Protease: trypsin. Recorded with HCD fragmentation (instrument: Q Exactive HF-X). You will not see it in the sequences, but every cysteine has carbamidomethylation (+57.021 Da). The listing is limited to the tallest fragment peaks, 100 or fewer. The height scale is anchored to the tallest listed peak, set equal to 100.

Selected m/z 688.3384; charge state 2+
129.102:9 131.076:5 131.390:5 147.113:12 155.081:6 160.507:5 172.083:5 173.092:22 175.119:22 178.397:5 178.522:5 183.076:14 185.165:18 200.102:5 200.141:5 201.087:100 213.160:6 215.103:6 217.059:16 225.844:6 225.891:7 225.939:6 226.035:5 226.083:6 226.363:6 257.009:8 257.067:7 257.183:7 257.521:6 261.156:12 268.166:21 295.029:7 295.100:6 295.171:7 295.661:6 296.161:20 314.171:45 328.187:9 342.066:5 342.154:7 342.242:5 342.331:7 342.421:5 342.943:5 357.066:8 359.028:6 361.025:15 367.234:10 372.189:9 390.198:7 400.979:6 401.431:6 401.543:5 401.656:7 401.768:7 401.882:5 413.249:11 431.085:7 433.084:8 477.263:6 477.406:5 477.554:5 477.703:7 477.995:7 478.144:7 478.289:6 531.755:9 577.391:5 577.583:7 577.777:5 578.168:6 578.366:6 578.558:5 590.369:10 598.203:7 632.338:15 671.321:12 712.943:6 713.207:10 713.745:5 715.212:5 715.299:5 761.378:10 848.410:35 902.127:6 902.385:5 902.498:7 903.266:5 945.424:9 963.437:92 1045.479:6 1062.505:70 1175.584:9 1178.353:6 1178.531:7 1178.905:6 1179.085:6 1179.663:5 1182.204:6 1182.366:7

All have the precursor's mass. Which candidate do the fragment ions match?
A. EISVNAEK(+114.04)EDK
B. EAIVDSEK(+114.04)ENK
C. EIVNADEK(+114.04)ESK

Option B, EAIVDSEK(+114.04)ENK. Matched b and y fragment ions: 1 for A, 12 for B and 1 for C.

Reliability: almost certain, 99%
Interpreted peaks: [(147.113, "y(1)"), (261.156, "y(2)"), (390.198, "y(3)"), (632.338, "y(4)"), (761.378, "y(5)"), (848.410, "y(6)"), (963.437, "y(7)"), (1062.505, "y(8)"), (531.755, "y(8)^2"), (1175.584, "y(9)"), (201.087, "b(2)"), (314.171, "b(3)"), (129.102, "y(1)-H2O"), (372.189, "y(3)-H2O"), (945.424, "y(7)-H2O"), (1045.479, "y(8)-NH3"), (183.076, "b(2)-H2O"), (296.161, "b(3)-H2O"), (173.092, "a(2)"), (185.165, "internal-IV-CO"), (213.160, "internal-IV"), (215.103, "internal-VD"), (328.187, "internal-IVD")]